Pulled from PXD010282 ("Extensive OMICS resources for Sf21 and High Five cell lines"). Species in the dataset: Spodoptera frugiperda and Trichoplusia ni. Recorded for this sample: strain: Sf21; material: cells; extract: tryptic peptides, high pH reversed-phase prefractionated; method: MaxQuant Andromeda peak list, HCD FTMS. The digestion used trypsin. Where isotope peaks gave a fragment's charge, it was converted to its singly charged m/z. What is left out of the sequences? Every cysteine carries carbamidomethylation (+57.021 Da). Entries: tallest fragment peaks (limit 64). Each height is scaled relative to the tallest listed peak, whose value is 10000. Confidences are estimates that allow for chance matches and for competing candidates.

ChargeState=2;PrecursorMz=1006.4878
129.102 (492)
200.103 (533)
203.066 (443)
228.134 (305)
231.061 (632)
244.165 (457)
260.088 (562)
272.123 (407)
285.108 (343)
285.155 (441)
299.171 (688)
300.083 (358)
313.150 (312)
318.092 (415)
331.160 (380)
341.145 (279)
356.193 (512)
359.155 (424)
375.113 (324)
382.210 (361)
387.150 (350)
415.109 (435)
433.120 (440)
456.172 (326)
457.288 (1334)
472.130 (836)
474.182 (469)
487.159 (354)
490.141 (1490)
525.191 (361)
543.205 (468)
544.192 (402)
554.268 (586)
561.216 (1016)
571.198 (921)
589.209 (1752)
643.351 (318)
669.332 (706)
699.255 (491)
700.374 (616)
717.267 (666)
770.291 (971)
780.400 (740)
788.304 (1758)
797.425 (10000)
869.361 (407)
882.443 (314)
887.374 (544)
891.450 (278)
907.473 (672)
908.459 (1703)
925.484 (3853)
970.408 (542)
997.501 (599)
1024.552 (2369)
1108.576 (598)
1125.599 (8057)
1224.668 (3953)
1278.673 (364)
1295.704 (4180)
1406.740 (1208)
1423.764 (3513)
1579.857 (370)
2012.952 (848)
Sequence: DDSDGVQAVTVQPGGEGRPK [0.99]
Elemental formula: C82H134N26O33
Calculated mass: 2010.9607 Da
Precursor mass error: +0.2 ppm
Explained intensity: 91%
Bond coverage: 15 of 19
Marked peaks: 797.43 y8, 1125.60 y11, 1295.70 y13, 1224.67 y12, 925.48 y9, 1423.76 y14, 1024.55 y10, 788.30 b8, 589.21 b6, 908.46 y9-NH3, 490.14 b5, 457.29 y4, 1406.74 y14-NH3, 561.22 a6, 770.29 b8-H2O, 571.20 b6-H2O, 472.13 b5-H2O, 780.40 y8-NH3, 299.17 internal VQA, 907.47 y9-H2O, 717.27 b7, 231.06 b2, 700.37 y7, 1108.58 y11-NH3, 554.27 internal PGGEGR, 260.09 internal SDG, 887.37 b9, 970.41 b10-H2O, 200.10 internal QA, 356.19 internal GVQA, 129.10 y1-H2O, 699.26 b7-H2O, 244.17 y2, 203.07 a2, 285.16 internal GVQ, 433.12 b4, 415.11 b4-H2O, 359.16 internal SDGV, 318.09 b3, 272.12 internal DGV, 869.36 b9-H2O, 1579.86 y16, 1278.67 y13-NH3, 382.21 internal VQPG, 300.08 b3-H2O, 375.11 internal DSDG, 643.35 y6, 228.13 internal VQ, 341.15 internal PGGE